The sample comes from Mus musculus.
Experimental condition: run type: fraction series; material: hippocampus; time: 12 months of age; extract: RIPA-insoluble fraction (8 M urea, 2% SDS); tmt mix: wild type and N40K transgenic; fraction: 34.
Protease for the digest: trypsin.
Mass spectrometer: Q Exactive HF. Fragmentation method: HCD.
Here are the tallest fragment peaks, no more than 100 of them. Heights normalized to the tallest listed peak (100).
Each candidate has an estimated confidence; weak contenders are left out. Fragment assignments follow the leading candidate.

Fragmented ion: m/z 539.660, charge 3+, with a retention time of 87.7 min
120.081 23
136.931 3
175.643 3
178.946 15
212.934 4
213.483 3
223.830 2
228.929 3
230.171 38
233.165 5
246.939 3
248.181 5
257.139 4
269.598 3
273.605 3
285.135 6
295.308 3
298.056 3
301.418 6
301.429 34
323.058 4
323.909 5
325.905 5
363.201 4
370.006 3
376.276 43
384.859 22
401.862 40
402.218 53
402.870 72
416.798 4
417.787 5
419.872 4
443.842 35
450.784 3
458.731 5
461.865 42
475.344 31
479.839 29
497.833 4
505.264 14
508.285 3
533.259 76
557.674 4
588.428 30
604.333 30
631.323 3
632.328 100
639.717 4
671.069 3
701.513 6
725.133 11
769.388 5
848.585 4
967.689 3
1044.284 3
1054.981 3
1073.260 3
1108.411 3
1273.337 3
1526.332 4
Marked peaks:
376.276 y1 +K[+229.1629]
475.344 y2 +V
588.428 y3 +L
701.513 y4 +L
848.585 y5 +F
402.218 b2 +[+229.1629]-GD
533.259 b3 +M
632.328 b4 +V
769.388 b5 +H
458.731 b6++ +F
505.264 a3
604.333 a4
257.139 internal-HF-CO
285.135 internal-HF
120.081 imm. F
230.171 cleaved tag
What it could be:
1) [+229.1629]-GDMVHFLLVK[+229.1629]: 99%
Modified residues: a TMT 6/10/11-plex tag on the N-terminus and a TMT 6/10/11-plex tag on K10 | Molecular formula: C70[13C]8H127N15[15N]2O17S | Share of listed intensity explained: 52% | Bond coverage: 8 of 9 | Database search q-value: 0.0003 | Taxon: Mus musculus | Neutral mass: 1615.958 Da